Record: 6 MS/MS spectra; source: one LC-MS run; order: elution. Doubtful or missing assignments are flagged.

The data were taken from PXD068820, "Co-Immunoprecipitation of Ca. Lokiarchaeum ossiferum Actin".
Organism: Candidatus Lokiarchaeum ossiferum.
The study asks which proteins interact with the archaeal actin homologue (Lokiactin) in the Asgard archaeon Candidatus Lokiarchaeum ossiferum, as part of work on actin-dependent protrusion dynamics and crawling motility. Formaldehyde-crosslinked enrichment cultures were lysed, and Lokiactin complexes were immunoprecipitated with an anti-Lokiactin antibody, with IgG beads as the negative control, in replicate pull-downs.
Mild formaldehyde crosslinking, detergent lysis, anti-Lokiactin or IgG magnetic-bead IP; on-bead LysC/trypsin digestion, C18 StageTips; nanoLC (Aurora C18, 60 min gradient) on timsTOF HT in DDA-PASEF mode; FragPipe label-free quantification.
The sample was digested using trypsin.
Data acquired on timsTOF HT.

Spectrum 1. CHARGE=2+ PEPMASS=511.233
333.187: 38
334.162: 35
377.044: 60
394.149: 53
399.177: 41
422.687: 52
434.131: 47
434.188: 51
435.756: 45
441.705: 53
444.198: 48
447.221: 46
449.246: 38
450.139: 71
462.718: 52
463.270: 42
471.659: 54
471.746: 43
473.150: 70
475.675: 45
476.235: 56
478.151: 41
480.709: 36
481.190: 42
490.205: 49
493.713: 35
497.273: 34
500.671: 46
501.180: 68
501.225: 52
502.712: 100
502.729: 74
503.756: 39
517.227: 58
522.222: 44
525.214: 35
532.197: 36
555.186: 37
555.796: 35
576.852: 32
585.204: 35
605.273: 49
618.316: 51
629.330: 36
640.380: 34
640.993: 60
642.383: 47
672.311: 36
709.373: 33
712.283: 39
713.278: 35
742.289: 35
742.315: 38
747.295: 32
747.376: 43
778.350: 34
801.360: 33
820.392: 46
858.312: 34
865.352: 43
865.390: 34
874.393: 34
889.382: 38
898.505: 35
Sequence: unassigned

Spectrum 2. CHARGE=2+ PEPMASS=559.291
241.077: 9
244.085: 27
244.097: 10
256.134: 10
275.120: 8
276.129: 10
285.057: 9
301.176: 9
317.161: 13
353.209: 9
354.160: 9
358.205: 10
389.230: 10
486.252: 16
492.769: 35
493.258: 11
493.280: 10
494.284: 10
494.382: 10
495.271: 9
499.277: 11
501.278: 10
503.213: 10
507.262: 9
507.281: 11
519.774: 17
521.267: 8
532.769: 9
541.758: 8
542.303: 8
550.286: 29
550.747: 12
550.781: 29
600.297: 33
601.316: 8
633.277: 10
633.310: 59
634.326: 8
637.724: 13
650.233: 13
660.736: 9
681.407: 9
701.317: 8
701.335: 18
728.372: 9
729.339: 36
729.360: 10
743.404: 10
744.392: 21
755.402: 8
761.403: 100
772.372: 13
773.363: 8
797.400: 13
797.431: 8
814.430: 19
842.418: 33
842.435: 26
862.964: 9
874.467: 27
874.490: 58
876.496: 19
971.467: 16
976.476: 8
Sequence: DQLKDEIEK
Estimated confidence: secure, 99%
Other candidates: none close
Fragment matches:
633.310,y5
317.161,y5++
761.403,y6
874.490,y7
244.097,b2
600.297,b5
729.339,b6
842.418,b7
971.467,b8
743.404,y6-H2O
492.769,y8-H2O++
493.258,y8-NH3++
814.430,a7
550.286,parent-H2O++
550.781,parent-NH3++
486.252,int LKDE

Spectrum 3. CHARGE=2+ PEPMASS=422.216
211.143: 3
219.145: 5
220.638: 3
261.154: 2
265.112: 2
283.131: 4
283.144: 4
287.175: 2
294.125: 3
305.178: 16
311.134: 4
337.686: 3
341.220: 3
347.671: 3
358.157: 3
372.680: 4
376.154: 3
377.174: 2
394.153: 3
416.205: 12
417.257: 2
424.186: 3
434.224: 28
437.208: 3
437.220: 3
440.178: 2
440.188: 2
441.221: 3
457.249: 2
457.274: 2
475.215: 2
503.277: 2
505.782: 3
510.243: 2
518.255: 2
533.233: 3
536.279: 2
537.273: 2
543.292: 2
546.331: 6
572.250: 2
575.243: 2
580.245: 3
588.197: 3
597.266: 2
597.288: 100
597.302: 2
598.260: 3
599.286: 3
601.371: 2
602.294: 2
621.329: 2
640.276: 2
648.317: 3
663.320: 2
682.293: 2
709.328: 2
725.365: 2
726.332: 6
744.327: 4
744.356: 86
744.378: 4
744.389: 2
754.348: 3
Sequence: VFYETGK
Estimated confidence: probable, 95%
Other candidates: none close
Fragment matches:
305.178,y3
434.224,y4
597.288,y5
744.356,y6
372.680,y6++
440.178,int FYE

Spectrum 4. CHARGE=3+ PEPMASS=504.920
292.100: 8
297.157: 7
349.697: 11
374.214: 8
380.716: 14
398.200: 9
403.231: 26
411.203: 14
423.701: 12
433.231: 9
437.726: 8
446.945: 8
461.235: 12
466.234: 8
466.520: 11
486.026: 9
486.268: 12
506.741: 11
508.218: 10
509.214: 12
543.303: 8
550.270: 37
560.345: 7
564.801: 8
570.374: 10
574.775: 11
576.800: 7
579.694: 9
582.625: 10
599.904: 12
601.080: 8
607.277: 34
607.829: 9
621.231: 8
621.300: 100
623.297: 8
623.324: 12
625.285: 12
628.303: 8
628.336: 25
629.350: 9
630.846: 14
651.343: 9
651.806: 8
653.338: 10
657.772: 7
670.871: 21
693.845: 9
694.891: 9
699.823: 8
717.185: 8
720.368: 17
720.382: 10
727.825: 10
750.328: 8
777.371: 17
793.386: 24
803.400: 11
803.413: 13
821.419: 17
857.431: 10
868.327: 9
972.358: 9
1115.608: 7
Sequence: unassigned

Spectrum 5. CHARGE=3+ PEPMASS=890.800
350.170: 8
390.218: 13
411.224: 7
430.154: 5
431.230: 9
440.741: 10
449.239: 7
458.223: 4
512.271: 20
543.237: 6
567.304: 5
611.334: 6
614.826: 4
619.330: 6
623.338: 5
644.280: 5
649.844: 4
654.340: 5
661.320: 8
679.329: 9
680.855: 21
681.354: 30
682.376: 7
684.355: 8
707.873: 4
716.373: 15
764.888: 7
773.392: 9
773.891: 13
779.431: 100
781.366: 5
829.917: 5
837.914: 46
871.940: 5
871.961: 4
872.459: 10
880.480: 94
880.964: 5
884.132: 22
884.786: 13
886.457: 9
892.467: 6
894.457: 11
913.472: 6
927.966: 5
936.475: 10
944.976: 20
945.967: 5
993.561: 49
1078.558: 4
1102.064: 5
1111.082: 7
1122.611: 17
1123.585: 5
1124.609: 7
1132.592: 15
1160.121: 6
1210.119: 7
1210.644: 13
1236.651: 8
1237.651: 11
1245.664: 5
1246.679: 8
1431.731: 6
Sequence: unknown

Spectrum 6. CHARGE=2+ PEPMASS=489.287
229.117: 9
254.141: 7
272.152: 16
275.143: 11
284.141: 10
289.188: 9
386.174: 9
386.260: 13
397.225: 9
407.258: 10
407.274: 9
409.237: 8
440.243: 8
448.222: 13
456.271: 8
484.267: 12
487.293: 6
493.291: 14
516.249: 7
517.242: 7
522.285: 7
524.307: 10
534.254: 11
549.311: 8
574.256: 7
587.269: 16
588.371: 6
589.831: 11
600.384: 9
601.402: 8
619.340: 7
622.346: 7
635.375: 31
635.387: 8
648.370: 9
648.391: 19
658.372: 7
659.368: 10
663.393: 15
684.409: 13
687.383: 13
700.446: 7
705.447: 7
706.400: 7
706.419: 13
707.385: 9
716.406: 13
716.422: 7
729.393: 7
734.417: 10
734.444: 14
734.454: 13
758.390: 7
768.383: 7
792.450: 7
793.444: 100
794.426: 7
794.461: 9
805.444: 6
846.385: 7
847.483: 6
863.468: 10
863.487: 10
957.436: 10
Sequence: ALSAIDFIK
Estimated confidence: probable, 85%
Other candidates: none close
Fragment matches:
407.258,y3
522.285,y4
635.375,y5
706.419,y6
793.444,y7
397.225,y7++